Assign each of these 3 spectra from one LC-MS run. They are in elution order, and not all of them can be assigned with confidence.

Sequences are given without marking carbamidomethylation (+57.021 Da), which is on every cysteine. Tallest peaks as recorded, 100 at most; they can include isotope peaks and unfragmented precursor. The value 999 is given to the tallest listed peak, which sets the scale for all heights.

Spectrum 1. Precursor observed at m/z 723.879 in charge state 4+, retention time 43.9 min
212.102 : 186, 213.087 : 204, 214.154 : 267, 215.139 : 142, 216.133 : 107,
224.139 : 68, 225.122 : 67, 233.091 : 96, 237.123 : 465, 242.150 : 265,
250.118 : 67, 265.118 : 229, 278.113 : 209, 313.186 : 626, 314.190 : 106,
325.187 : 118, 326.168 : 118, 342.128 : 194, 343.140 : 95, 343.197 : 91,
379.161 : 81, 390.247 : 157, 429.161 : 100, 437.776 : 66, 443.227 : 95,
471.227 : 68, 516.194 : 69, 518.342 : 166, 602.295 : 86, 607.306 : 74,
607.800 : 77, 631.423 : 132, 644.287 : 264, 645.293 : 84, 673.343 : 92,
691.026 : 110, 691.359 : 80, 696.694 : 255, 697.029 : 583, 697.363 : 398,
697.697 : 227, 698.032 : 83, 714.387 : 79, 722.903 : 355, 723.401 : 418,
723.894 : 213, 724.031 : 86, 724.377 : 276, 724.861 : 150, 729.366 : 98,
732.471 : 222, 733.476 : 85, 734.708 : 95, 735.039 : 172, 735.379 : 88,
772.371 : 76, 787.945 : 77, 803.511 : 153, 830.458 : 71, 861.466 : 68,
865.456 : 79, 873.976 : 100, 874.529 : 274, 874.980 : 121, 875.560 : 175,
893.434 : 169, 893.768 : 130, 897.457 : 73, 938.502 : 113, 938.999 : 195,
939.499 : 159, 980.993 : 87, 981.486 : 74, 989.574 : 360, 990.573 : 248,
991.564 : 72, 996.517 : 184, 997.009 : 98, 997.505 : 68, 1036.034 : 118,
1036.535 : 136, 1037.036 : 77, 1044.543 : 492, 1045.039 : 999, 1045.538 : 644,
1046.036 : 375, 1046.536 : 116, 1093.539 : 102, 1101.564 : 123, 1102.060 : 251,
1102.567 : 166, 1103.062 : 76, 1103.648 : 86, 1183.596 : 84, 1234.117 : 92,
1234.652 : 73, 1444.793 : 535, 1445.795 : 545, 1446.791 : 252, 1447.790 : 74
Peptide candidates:
* AIQLTYNPDESSKPNMIDAATLKSRK at M+1 (confidence 75%)
* AIQLTYN[Deamidated]PDESSKPNMIDAATLKSRK (confidence 15%)
Taxon: Homo sapiens
Ions assigned (best match): y19++ 13C at 1045.039, y19++ 13C2 at 1045.538, b3 at 313.186, y19+++ 13C at 697.029, y13 13C at 1445.795, y13 at 1444.793, y19++ at 1044.543, y19+++ 13C2 at 697.363, y19++ 13C3 at 1046.036, y9 at 989.574, internal-PDESSK at 644.287, y19+++ at 696.694, y13 13C2 at 1446.791, y20++ 13C at 1102.060, y9 13C at 990.573, y19+++ 13C3 at 697.697, y6 at 732.471, y17++ 13C at 938.999, internal-PDE at 342.128, y20+++ 13C at 735.039, y4 at 518.342, y20++ 13C2 at 1102.567, y17++ 13C2 at 939.499, y3 at 390.247, y7 at 803.511, y19-NH3++ 13C at 1036.535, y5 at 631.423, y20++ at 1101.564, internal-QLT-H2O at 325.187, y19-NH3++ at 1036.034, y17++ at 938.502, b3 13C at 314.190, internal-PDES at 429.161, y16++ at 873.976, y20+++ at 734.708, internal-QLT at 343.197, y20+++ 13C2 at 735.379, y6 13C at 733.476, internal-PDESSK 13C at 645.293, internal-TYN at 379.161, y16-NH3++ at 865.456, y13-NH3++ at 714.387, y19-NH3++ 13C2 at 1037.036, y20++ 13C3 at 1103.062, y13 13C3 at 1447.790, y15++ at 830.458, internal-PDESS at 516.194, y8++ at 437.776

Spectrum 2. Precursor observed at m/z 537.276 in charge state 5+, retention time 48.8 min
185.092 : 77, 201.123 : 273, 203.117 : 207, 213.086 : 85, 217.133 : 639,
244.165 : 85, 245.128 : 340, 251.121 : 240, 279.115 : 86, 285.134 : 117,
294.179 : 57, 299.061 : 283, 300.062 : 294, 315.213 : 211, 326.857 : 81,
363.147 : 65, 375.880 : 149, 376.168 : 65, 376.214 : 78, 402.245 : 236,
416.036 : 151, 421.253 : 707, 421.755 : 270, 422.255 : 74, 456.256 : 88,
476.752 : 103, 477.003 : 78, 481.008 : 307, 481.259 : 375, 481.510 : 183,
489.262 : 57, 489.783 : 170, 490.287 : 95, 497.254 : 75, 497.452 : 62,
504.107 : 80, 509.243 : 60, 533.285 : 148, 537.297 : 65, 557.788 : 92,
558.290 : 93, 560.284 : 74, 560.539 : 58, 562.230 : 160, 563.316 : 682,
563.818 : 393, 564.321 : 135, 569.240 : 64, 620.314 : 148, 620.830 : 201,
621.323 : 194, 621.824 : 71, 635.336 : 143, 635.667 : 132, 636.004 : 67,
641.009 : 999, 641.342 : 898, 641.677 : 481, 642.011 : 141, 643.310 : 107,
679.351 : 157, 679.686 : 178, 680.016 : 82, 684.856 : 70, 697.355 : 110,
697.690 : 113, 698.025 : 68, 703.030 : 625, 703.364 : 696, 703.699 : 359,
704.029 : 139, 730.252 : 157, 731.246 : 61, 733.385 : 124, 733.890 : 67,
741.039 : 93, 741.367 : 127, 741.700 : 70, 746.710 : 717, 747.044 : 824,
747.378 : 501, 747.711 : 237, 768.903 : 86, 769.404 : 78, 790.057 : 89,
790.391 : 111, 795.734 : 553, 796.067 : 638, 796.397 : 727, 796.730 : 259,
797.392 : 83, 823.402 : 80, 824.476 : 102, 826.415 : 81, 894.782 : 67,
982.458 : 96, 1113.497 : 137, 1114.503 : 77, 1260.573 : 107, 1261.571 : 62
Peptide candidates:
* LSPFMADIRDAPQDFHPDRVKAR (confidence 99%)
Backbone bonds with an ion: 15 of 22
Taxon: Homo sapiens
Ions assigned: y16+++ at 641.009, y16+++ 13C at 641.342, y19+++ 13C at 747.044, y20+++ 13C2 at 796.397, y19+++ at 746.710, y7++ at 421.253, y18+++ 13C at 703.364, y9++ at 563.316, internal-PF-CO at 217.133, y20+++ 13C at 796.067, y18+++ at 703.030, y20+++ at 795.734, y19+++ 13C2 at 747.378, y16+++ 13C2 at 641.677, y9++ 13C at 563.818, y18+++ 13C2 at 703.699, internal-PF at 245.128, b2 at 201.123, y7++ 13C at 421.755, y20+++ 13C3 at 796.730, internal-FM-CO at 251.121, y19+++ 13C3 at 747.711, y5++ at 315.213, y10++ at 620.830, y17+++ 13C at 679.686, y8++ at 489.783, internal-PFMAD at 562.230, y17+++ at 679.351, y9+++ at 375.880, y16+++ 13C3 at 642.011, y18+++ 13C3 at 704.029, y9++ 13C2 at 564.321, y12++ at 733.385, internal-FH at 285.134, y7-NH3 at 824.476, y8++ 13C at 490.287, internal-ADIR at 456.256, internal-FM at 279.115, y13++ at 768.903, internal-PD at 213.086, y17+++ 13C2 at 680.016, y14++ at 826.415, y8+++ at 326.857, y9+++ 13C at 376.214, y13++ 13C at 769.404, internal-SP at 185.092, y21^5 at 497.254, y7++ 13C2 at 422.255, y11++ at 684.856, y12++ 13C at 733.890, internal-PFM at 376.168, y21^5 13C at 497.452, y12+++ at 489.262

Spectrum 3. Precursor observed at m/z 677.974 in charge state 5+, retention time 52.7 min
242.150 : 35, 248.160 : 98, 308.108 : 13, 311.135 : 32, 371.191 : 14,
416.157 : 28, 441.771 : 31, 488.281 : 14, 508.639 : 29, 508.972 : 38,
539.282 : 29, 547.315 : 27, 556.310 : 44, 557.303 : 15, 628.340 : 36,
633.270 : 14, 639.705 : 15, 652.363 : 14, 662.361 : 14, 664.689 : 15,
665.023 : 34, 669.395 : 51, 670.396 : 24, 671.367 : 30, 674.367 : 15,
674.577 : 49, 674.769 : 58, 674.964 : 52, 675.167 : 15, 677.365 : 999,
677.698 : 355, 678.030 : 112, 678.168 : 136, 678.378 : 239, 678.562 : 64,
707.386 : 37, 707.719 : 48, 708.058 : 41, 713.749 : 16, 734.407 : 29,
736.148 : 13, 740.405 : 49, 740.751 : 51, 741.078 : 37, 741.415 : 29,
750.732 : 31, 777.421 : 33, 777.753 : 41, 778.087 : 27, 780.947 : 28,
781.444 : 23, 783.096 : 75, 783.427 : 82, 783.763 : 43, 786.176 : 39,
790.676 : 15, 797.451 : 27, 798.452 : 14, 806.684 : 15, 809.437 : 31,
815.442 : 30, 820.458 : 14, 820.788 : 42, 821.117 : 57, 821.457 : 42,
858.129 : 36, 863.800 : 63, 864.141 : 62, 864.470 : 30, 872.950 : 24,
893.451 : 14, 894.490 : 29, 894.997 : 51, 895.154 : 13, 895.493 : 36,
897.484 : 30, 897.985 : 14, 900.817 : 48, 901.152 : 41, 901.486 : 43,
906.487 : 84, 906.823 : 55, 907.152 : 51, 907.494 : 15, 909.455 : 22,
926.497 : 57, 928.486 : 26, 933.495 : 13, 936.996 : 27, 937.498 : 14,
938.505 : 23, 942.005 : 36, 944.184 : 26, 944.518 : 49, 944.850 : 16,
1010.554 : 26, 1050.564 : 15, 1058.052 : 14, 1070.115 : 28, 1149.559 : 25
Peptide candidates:
* KVEAQLQELQVKFNEGERVRTELADKVTK (confidence 90%)
Backbone bonds with an ion: 10 of 28
Taxon: Homo sapiens
Ions assigned: y2 at 248.160, y23+++ at 906.487, y20+++ 13C at 783.427, y20+++ at 783.096, y22+++ at 863.800, y22+++ 13C at 864.141, y21+++ 13C at 821.117, b8 at 926.497, y23+++ 13C at 906.823, y23+++ 13C2 at 907.152, b6 at 669.395, precursor-NH3^5 at 674.577, y19+++ at 740.405, y24+++ 13C at 944.518, y18+++ 13C at 707.719, b5 at 556.310, y20+++ 13C2 at 783.763, y21+++ 13C2 at 821.457, y21+++ at 820.788, y18+++ 13C2 at 708.058, y18+++ at 707.386, y17+++ 13C at 665.023, y22+++ 13C2 at 864.470, b5-NH3 at 539.282, b7 at 797.451, y26+++ at 1010.554, y24+++ at 944.184, b6 13C at 670.396, b8-NH3 at 909.455, y24+++ 13C2 at 944.850, y17+++ at 664.689, precursor-H2O^5 at 674.367, y23+++ 13C3 at 907.494, internal-LQE at 371.191, b6-NH3 at 652.363, b7 13C at 798.452

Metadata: The sample analysed here came from Homo sapiens. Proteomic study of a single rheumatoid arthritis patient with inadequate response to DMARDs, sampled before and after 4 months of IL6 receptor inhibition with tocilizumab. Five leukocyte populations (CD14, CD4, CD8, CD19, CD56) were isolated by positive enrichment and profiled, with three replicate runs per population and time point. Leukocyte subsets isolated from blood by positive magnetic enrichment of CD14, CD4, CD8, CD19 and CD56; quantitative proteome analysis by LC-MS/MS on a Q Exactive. Sample conditions: clinical group: rheumatoid arthritis; material: CD14+ monocytes; method: LC-MS/MS Q Exactive. Proteins were proteolysed with trypsin. Fragmentation | HCD.